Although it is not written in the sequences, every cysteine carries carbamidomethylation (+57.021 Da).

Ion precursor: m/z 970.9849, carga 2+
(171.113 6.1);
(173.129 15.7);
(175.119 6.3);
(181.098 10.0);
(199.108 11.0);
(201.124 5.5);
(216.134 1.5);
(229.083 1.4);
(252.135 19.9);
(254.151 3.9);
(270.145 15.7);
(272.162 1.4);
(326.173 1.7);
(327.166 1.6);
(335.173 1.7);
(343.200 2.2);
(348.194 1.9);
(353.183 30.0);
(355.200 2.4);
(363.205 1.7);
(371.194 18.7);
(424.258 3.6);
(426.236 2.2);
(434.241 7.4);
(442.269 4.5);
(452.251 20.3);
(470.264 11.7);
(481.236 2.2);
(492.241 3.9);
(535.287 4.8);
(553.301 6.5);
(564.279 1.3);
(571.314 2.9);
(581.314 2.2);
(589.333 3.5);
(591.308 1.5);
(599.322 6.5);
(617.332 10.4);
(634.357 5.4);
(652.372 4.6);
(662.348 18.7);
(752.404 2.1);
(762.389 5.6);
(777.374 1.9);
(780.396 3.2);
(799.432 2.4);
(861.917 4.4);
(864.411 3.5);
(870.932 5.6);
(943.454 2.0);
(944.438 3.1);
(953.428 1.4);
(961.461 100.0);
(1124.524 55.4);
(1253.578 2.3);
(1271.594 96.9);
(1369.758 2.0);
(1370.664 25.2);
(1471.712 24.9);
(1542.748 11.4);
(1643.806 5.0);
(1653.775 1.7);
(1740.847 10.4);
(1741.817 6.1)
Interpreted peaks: 175.119 y1+ +R; 492.241 y4+ +STE; 591.308 y5+ +V; 662.348 y6+ +A; 777.374 y7+ +D; 864.411 y8+ +S; 961.461 y9+ +P; 481.236 y9++; 1124.524 y10+ +Y; 1271.594 y11+ +F; 1370.664 y12+ +V; 1471.712 y13+ +T; 1542.748 y14+ +A; 1643.806 y15+ +T; 1740.847 y16+ +P; 870.932 y16++; 201.124 b2+ +TV; 470.264 b5+ +PTA; 571.314 b6+ +T; 943.454 y9-H2O+; 944.438 y9-NH3+; 1253.578 y11-H2O+; 861.917 y16-H2O++; 452.251 b5-H2O+; 553.301 b6-H2O+; 652.372 b7-H2O+; 799.432 b8-H2O+; 173.129 a2+; 442.269 a5+; 171.113 internal AV; 181.098 internal PT-H2O; 199.108 internal PT; 252.135 internal PTA-H2O; 254.151 internal ATV-H2O; 270.145 internal PTA; 272.162 internal ATV; 348.194 internal TVF; 371.194 internal PTAT; 617.332 internal PTATVF
Peptide: TVPTATVFYPSDAVSTER
Confidence: high
PTMs: none | Taxon: Bombyx mori

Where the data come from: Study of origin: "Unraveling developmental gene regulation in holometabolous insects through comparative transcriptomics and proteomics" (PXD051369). The sample derives from Bombyx mori. The digesting enzyme was trypsin. Measured on Orbitrap Exploris 480 (HCD).